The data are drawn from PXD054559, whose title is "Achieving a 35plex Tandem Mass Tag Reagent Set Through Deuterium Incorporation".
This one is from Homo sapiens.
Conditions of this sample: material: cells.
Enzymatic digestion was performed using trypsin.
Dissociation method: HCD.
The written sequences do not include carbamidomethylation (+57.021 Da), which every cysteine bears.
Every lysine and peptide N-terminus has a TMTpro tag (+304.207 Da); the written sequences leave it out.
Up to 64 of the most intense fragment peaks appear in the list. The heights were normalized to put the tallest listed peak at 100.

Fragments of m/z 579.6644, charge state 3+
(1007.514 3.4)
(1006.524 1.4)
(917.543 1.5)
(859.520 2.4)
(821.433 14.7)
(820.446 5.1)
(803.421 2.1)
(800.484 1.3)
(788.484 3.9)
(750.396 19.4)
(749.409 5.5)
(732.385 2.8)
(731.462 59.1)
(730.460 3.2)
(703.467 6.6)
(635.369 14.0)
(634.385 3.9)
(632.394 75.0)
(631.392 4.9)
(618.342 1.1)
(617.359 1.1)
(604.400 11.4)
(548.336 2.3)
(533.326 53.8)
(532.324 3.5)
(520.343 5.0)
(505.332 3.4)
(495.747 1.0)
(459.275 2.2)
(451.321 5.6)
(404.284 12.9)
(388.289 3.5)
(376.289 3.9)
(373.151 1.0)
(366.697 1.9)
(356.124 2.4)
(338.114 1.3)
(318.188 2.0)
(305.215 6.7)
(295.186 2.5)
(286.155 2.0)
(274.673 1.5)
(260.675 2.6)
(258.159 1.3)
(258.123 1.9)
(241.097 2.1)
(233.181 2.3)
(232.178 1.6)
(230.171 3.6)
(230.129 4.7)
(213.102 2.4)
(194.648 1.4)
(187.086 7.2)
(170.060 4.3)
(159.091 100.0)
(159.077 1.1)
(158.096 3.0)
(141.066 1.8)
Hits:
1. VEVVWADNS[Dehydrated]K 90%
PTMs: dehydration on S9; Formula: C67[13C]14H127N15[15N]4O22; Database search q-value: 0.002; Source protein: (E3-independent) E2 ubiquitin-conjugating enzyme (UBE2O, Q9C0C9); Residues: 690-699; Organism: Homo sapiens
What each peak is: 159.091 W immonium; 632.394 b3; 731.462 b4; 533.326 b2; 404.284 b1; 604.400 a3; 305.215 intact tag; 703.467 a4; 451.321 y1; 749.409 y4; 820.446 y5; 520.343 y2; 230.129 internal WA-CO; 634.385 y3; 376.289 a1; 505.332 a2; 732.385 y4-NH3; 260.675 y2++; 803.421 y5-NH3; 286.155 internal VW; 258.123 internal WA; 366.697 y4-NH3++; 917.543 b5; 1006.524 y6; 258.159 internal VW-CO; 617.359 y3-NH3; 373.151 internal WAD